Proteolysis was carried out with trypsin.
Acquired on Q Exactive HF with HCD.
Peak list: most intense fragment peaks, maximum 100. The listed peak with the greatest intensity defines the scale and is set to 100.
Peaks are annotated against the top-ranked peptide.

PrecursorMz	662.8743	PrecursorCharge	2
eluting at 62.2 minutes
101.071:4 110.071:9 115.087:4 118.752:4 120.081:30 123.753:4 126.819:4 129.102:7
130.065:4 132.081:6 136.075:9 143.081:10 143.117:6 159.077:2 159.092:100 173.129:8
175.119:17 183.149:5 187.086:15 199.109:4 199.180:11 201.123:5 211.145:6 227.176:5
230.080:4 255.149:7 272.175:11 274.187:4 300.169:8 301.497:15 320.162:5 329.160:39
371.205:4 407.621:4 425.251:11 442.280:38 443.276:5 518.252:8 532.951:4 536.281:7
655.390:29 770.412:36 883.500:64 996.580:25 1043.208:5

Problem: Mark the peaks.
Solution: {"175.119": "y1", "442.280": "y4", "655.390": "y6", "770.412": "y7", "883.500": "y8", "996.580": "y9", "143.081": "b2", "329.160": "b3", "425.251": "y4-NH3", "115.087": "a2", "199.180": "LL-CO internal", "227.176": "LL internal", "272.175": "WL-CO internal", "300.169": "WL internal", "371.205": "AWL internal", "159.092": "W immonium"}

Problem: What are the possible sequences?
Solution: AAWLLDNVPGLR
Est. probability: 0.99
Other contenders: none close